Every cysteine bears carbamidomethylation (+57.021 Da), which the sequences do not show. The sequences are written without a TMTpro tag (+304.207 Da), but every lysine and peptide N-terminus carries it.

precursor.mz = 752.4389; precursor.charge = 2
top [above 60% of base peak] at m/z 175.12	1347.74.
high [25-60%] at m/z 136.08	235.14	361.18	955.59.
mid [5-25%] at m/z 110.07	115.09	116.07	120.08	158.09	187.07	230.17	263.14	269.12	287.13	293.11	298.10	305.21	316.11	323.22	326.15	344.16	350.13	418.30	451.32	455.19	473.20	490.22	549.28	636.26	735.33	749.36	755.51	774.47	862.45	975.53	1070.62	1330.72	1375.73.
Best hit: EDAELLLQIR
Posterior probability: 0.99
Alternatives: none
Modified residues: only the fixed ones | Elemental formula: C60[13C]7H115N15[15N]2O21 | Theoretical neutral mass: 1502.8629 Da | Mass error: +0.2 ppm | Matched intensity: 30% | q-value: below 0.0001 | Protein: SUMO-activating enzyme subunit 1 (Sae1, Q9R1T2) | Position in protein: 268-277 | Precursor neutral mass: 1502.863 Da
Fragment annotation:
158.09	y1-NH3
175.12	y1
298.10	internal-DAE-H2O
305.21	tag ion
316.11	internal-DAE
549.28	b2
749.36	b4
755.51	y6
862.45	b5
955.59	y8
975.53	b6
1070.62	y9

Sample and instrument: The origin of the sample is Mus musculus. The sample: material: chondrocytes; extract: total protein (unenriched); fraction: 09. Enzyme: trypsin. What were the spectra measured on? Orbitrap Fusion Lumos.